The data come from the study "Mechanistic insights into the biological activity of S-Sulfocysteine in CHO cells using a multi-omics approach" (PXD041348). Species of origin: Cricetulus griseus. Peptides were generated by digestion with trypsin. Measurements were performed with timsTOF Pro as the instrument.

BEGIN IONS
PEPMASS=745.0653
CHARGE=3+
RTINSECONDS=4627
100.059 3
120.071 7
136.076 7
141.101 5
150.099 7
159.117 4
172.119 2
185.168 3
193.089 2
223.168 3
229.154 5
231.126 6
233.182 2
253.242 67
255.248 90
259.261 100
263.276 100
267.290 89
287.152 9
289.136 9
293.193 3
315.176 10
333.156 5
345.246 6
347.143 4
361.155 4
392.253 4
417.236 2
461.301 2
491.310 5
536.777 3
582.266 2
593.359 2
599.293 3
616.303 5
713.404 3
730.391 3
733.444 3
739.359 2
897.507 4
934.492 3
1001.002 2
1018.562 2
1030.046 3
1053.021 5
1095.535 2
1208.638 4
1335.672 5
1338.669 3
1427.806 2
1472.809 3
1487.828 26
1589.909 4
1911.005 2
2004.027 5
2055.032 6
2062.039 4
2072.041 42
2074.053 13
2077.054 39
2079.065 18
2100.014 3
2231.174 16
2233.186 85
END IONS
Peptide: [+304.2071]-SVIEYEC[+57.0215]K[+304.2071]PNETR
Conf.: toss-up, 40%
Alternatives: -
Annotated peaks: {"616.303": "y5", "1208.638": "y7", "392.253": "b1", "491.310": "b2", "733.444": "b4", "1030.046": "b12^2", "2233.186": "precursor", "136.076": "Y immonium"}